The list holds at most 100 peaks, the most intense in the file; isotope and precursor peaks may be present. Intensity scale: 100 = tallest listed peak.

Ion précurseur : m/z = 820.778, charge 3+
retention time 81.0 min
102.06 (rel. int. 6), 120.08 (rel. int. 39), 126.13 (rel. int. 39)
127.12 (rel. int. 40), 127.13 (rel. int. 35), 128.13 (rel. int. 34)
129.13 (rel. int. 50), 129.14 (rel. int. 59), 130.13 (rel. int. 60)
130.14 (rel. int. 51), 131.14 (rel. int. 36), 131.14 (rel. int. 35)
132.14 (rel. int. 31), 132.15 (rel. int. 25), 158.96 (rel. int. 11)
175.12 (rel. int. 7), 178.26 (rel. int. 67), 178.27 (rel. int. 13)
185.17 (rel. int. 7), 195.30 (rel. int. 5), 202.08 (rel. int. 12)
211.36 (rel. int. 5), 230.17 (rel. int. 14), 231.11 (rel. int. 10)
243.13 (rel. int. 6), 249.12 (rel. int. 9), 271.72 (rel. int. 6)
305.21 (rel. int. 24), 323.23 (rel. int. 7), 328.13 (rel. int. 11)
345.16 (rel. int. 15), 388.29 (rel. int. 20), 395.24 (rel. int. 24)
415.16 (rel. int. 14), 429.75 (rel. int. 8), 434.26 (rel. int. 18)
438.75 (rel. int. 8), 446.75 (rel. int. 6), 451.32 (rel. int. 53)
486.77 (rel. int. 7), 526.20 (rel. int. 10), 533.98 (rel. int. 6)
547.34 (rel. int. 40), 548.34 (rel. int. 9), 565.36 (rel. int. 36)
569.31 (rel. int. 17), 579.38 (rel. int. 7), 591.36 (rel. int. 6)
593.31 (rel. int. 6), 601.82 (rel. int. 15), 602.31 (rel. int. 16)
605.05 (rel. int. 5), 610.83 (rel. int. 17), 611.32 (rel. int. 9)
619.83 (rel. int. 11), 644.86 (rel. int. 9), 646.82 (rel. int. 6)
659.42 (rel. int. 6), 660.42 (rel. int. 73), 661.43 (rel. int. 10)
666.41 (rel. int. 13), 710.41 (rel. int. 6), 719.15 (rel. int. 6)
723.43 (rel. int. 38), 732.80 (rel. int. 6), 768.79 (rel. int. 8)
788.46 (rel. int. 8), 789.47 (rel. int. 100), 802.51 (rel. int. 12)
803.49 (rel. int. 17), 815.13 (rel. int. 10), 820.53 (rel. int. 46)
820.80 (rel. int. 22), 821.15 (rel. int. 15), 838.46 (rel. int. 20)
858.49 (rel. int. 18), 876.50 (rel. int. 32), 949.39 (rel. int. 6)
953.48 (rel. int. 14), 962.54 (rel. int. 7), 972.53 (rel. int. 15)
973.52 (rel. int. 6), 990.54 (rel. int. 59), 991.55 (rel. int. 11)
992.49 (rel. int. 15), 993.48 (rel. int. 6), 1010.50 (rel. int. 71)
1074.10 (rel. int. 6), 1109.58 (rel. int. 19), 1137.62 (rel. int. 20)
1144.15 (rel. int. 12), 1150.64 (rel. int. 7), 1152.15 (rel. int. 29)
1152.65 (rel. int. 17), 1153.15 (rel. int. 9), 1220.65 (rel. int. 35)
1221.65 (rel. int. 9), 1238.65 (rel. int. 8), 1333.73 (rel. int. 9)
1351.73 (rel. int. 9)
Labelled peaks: y(1) +K[TMTpro] 451.32, y(2) +N 565.36, y(3) +T 666.41, y(4) +G 723.43, y(5) +D 838.46, y(6) +D 953.48, y(7) +G 1010.50, y(8) +V 1109.58, b(1) +[TMTpro]-E 434.26, b(2) +L 547.34, b(3) +L 660.42, b(4) +E 789.47, b(5) +S 876.50, b(6) +N 990.54, b(7) +F 1137.62, b(8) +T 1238.65, b(9) +L 1351.73, y(7)-H2O 992.49, y(7)-NH3 993.48, b(5)-H2O 858.49, b(6)-H2O 972.53, b(6)-NH3 973.52, b(8)-H2O 1220.65, b(9)-H2O 1333.73, int. SN 202.08, int. FT-H2O 231.11, int. LE 243.13, int. FT 249.12, imm. E 102.06, imm. F 120.08, cleaved tag 305.21, tag reporter 126.13, tag reporter 127.12, tag reporter 127.13, tag reporter 128.13, tag reporter 129.13, tag reporter 129.14, tag reporter 130.13, tag reporter 130.14, tag reporter 131.14, tag reporter 131.14, tag reporter 132.14, tag reporter 132.15, b(2) iso1 548.34, b(3) iso1 661.43, b(6) iso1 991.55, b(8)-H2O iso1 1221.65
Best match: [TMTpro]-ELLESNFTLVGDDGTNK[TMTpro], high
Elemental formula: C95[13C]14H176N22[15N]4O37 | Theoretical neutral mass: 2459.3041 Da | Share of listed intensity explained: 68% | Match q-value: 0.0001 | Order not shown by the fragments: none

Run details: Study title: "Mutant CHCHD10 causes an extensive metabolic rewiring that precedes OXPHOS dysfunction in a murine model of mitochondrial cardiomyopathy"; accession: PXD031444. Sample from Mus musculus. Conditions of this sample: material: heart. Digestion of the proteins employed trypsin. Mass spectrometer Orbitrap Fusion Lumos, fragmentation HCD.